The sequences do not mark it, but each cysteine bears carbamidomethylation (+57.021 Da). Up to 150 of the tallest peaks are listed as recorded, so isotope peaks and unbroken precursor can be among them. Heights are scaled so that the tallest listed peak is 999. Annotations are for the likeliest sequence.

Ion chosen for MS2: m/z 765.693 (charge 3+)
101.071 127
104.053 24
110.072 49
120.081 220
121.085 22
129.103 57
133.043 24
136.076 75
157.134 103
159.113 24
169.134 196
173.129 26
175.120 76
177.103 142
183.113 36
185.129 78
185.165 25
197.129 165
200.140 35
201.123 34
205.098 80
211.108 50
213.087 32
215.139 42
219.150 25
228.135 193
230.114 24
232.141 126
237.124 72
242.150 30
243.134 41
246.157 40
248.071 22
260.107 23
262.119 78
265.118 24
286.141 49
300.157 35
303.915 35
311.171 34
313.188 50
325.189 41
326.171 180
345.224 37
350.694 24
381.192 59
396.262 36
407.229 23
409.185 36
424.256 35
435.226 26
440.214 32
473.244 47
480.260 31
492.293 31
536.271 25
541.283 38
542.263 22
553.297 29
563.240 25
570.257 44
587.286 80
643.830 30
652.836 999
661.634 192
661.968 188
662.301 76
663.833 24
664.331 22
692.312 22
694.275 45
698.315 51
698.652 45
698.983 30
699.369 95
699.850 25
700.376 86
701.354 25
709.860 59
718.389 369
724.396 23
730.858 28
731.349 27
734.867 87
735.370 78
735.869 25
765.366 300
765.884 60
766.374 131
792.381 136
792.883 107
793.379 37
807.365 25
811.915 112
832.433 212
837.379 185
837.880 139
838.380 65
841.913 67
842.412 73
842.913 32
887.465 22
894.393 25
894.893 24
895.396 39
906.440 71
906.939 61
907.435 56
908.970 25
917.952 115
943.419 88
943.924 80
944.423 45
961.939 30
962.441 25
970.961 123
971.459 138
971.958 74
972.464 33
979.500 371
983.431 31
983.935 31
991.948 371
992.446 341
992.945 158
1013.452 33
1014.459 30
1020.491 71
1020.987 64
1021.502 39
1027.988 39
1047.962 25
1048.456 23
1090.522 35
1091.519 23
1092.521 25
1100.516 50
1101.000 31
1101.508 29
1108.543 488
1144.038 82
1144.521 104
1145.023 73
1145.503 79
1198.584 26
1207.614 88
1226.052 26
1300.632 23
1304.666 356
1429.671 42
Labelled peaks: y(1)+ (175.120) | y(4)+ (563.240) | y(5)+ (694.275) | y(6)+ (807.365) | y(7)+ (894.393) | y(13)++ (837.379) | y(15)++ (943.419) | y(16)++ (991.948) | y(16)+++ (661.634) | b(2)+ (185.129) | b(3)+ (313.188) | b(12)++ (701.354) | y(16)-NH3++ (983.431) | a(2)+ (157.134) | immonium Q (101.071) | immonium M (104.053) | immonium F (120.081) | immonium C(cam) (133.043) | immonium Y (136.076) | immonium F isotope (121.085) | y(16)+++ isotope (661.968) | y(16)+++ 2nd isotope (662.301) | y(13)++ isotope (837.880) | y(13)++ 2nd isotope (838.380) | y(15)++ isotope (943.924) | y(15)++ 2nd isotope (944.423) | y(16)-NH3++ isotope (983.935) | y(16)++ isotope (992.446) | y(16)++ 2nd isotope (992.945)
First choice: ALQPPDPTRDYFSLMNCNR
Match confidence: confident
Mods: only the fixed ones; Molecular formula: C98H151N29O31S2; Explained intensity: 24%; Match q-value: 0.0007; Species: Mus musculus; Observed mass: 2294.057 Da
Further peaks fit a co-eluting peptide: INPVEFNPEFVAR, 2+, precursor 766.40. Ions: b(2)+ (228.135) | y(2)+ (246.157) | b(3)+ (325.189) | y(3)+ (345.224) | b(4)+ (424.256) | y(4)+ (492.293) | b(5)+ (553.297) | y(6)+ (718.389) | y(7)+ (832.433) | y(8)+ (979.500) | y(9)+ (1108.543) | y(10)+ (1207.614) | y(11)+ (1304.666)

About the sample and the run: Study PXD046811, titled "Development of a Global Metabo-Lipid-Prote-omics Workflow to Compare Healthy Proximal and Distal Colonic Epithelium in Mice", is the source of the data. Sample from Mus musculus. Proximal and distal colonic epithelium of healthy wild-type mice were compared using a combined metabolomics, lipidomics and proteomics workflow. Each colon region was sampled from four mice in three biopsies each. The proteomics data are label-free. Conditions of this sample: genotype: wild type; health: healthy. Digested with trypsin. MS/MS on Q Exactive HF-X, fragmentation by HCD.